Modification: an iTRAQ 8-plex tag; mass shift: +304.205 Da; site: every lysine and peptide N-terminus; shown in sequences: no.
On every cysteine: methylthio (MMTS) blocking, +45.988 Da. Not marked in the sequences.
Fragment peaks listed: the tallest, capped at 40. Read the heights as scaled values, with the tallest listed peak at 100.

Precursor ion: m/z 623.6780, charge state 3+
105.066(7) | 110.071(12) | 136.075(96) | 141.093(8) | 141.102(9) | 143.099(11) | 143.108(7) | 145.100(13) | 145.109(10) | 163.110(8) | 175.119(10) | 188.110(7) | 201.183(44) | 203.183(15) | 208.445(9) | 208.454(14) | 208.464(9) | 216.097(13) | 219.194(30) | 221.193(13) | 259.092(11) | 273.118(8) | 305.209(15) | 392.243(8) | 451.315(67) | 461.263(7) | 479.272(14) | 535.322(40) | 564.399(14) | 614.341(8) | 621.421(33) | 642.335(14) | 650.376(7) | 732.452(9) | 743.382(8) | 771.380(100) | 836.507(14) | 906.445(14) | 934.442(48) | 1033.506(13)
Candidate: SSYEYVSQGLK
Confidence: 99%
Modifications: only the fixed ones | Formula: C70[13C]14H133N19[15N]2O26 | Backbone bonds with an ion: 9 of 10 | Observed mass: 1868.012 Da | Peptide ends: one end was not made by the enzyme | Residues whose order the peaks leave open: S7-Q8
Annotated peaks: 771.380 b4 | 136.075 Y immonium | 451.315 y1 | 934.442 b5 | 621.421 y3 | 305.209 whole tag | 642.335 b3 | 564.399 y2 | 836.507 y5 | 479.272 b2 | 906.445 a5 | 1033.506 b6 | 216.097 int SQ | 732.452 y4-NH3 | 614.341 y8 2+ | 392.243 b1 | 743.382 a4 | 273.118 int SQG | 461.263 b2-H2O

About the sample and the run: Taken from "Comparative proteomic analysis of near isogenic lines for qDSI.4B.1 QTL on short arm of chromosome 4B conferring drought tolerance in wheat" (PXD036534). The biological material was derived from Triticum aestivum. Near-isogenic wheat lines differing at the drought tolerance QTL qDSI.4B.1 on chromosome 4BS (tolerant versus susceptible isolines) were grown under well-watered or drought stress conditions, and flag leaves were sampled 7 days after anthesis. Leaf proteomes were compared by iTRAQ 8-plex labelling to find proteins behind the tolerance, with three biological replicates. Recorded for this sample: strain: near-isogenic line pair qDSI.4B.1-8; material: flag leaf; time: 7 days after anthesis; fraction: 8. Cleavage enzyme: trypsin. The data come from Q Exactive HF.